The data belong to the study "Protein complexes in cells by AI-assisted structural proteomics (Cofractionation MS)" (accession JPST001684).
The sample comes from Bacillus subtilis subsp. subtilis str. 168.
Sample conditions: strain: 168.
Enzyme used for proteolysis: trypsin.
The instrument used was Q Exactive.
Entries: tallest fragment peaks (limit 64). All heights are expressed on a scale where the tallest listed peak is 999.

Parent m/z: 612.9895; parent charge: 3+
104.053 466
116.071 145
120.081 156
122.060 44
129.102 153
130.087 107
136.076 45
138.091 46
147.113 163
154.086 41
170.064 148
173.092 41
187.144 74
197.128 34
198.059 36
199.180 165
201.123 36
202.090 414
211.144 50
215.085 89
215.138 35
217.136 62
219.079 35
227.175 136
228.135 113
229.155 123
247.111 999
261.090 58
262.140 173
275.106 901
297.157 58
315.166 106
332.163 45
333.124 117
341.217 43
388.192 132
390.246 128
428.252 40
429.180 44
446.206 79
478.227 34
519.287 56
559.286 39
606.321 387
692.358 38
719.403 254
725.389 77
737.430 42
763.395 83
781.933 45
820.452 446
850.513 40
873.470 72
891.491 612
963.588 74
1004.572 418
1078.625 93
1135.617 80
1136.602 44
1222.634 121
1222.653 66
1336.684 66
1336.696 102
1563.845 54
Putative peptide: ME(me)ILNSMLATLSESRK [probable]
Elemental formula: C77H137N21O26S2
Theoretical neutral mass: 1835.9485 Da
Explained intensity: 74%
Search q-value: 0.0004
Species: Bacillus subtilis
Measured neutral mass: 1835.947 Da
Order not shown by the fragments: M1-E2, S14-R15
Fragment assignments: 247.111: a2, 275.106: b2, 891.491: y8, 104.053: imm(M), 820.452: y7, 1004.572: y9, 606.321: y5, 719.403: y6, 199.180: internal-IL-CO, 147.113: y1, 129.102: y1-H2O, 227.175: internal-IL, 388.192: b3, 390.246: y3, 333.124: internal-NSM, 228.135: internal-LN, 130.087: y1-NH3, 315.166: internal-LNS, 1135.617: y10, 446.206: internal-LNSM, 725.389: y13 2+, 187.144: internal-TL-CO, 873.470: y8-H2O, 1336.684: y12, 1222.653: y11, 297.157: internal-LNS-H2O, 519.287: y4, 781.933: y14 2+, 332.163: internal-SML, 341.217: internal-ILN, 173.092: internal-AT, 428.252: internal-ILNS, 201.123: internal-LS, 215.138: internal-TL, 219.079: internal-SM, 197.128: internal-TL-H2O